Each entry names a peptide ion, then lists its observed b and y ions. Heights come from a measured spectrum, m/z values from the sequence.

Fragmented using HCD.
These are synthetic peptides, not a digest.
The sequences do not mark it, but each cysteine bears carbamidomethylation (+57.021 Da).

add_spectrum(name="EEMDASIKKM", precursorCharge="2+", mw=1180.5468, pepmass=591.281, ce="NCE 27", mass_to_charge=[150.0583, 259.0925, 278.1533, 339.2044, 390.1329, 396.7178, 406.2483, 462.2381, 505.1599, 516.7551, 519.3323, 526.7594, 576.1970, 606.3643, 663.2290, 677.4014, 776.3131, 792.4284, 904.4081, 923.4689, 1032.5031, 1052.5115], RelativeIntensity=[23, 76, 53, 9, 7, 10, 45, 61, 10, 36, 17, 23, 6, 49, 3, 65, 2, 82, 4, 100, 17, 7], ion=["y1", "b2", "y2", "y6++", "b3", "y7++", "y3", "y8++", "b4", "b9++", "y4", "y9++", "b5", "y5", "b6", "y6", "b7", "y7", "b8", "y8", "b9", "y9"])

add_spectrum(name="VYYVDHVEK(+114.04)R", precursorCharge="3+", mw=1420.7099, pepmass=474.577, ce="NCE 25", mass_to_charge=[175.1190, 263.1390, 391.7170, 417.2568, 449.2305, 498.7647, 546.2994, 580.2964, 645.3679, 661.8280, 782.4268, 897.4537], RelativeIntensity=[2, 11, 6, 4, 11, 13, 5, 100, 5, 46, 2, 4], ion=["y1", "b2", "y5++", "y2", "y6++", "y7++", "y3", "y8++", "y4", "y9++", "y5", "y6"])

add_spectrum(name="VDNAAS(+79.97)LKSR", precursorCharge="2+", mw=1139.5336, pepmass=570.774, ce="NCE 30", mass_to_charge=[175.1190, 215.1026, 262.1510, 329.1456, 390.2459, 400.1827, 406.7049, 463.7264, 503.3300, 521.2399, 670.3284, 741.3655, 812.4026, 926.4455, 1041.4724], RelativeIntensity=[34, 24, 33, 38, 13, 24, 11, 70, 16, 100, 20, 10, 16, 20, 23], ion=["y1", "b2", "y2", "b3", "y3", "b4", "y7++", "y8++", "y4", "y9++", "y5", "y6", "y7", "y8", "y9"])

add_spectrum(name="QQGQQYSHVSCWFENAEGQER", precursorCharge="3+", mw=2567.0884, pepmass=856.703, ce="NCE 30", mass_to_charge=[175.1190, 257.1244, 304.1616, 314.1459, 345.1643, 442.2045, 489.2416, 618.2842, 652.2778, 689.3213, 713.2962, 803.3642, 874.8759, 918.3919, 932.4068, 940.3945, 999.9236, 1056.4857, 1063.9529, 1079.4752, 1156.4929, 1265.5546, 1425.5852, 1512.6172, 1611.6857], RelativeIntensity=[19, 16, 6, 21, 3, 6, 54, 47, 2, 43, 2, 95, 17, 9, 100, 15, 7, 3, 8, 86, 33, 25, 16, 40, 7], ion=["y1", "b2", "y2", "b3", "y6++", "b4", "y4", "y5", "b11++", "y6", "y11++", "y7", "y14++", "y15++", "y8", "b15++", "y16++", "b9", "y17++", "y9", "y19++", "y10", "y11", "y12", "y13"])

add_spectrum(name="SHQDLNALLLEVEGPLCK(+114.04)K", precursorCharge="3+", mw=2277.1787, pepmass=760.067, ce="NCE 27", mass_to_charge=[147.1128, 225.0982, 353.1568, 380.2127, 383.6776, 389.2507, 408.7234, 440.2196, 468.1837, 473.2448, 496.7616, 522.7789, 549.2814, 553.3036, 581.2678, 587.3002, 617.8250, 643.8423, 662.3654, 667.3591, 695.3107, 700.3843, 731.8804, 759.4182, 760.3912, 766.3478, 816.4396, 879.4319, 945.4822, 963.5219, 992.5160, 1027.5511, 1044.5507, 1105.6000, 1173.5933, 1234.6426, 1286.6772, 1333.7111, 1399.7614, 1462.7537], RelativeIntensity=[3, 10, 2, 7, 7, 7, 6, 13, 2, 3, 29, 4, 10, 18, 2, 1, 20, 4, 2, 5, 4, 1, 3, 29, 100, 17, 47, 32, 29, 1, 33, 3, 15, 9, 13, 12, 6, 2, 2, 1], ion=["y1", "b2", "b3", "y5++", "b7++", "y2", "y6++", "b8++", "b4", "y7++", "b9++", "y8++", "y3", "b10++", "b5", "y9++", "b11++", "y10++", "y4", "b12++", "b6", "y11++", "b13++", "y5", "b14++", "b7", "y6", "b8", "y7", "y16++", "b9", "y17++", "y8", "b10", "y9", "b11", "y10", "b12", "y11", "b13"])